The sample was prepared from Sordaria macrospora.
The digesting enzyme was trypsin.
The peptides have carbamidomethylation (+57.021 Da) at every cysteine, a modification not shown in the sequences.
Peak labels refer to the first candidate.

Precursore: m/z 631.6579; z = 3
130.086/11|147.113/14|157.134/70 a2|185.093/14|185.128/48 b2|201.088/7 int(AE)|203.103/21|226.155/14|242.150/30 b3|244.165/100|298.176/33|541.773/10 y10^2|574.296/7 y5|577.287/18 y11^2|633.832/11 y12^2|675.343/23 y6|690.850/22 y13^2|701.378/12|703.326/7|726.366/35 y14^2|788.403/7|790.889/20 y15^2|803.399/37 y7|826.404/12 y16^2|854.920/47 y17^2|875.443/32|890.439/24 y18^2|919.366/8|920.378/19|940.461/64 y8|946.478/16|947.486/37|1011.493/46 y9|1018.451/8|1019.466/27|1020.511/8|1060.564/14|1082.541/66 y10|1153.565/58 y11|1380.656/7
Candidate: LAGAEANLAAAHQTAEQAR [firm, 99%]
PTMs: none | Chemical formula: C78H129N27O28 | Precursor error: +1.0 ppm | Explained intensity: 62% | Precursor neutral mass: 1891.952 Da | Order taken from the database: A15-R19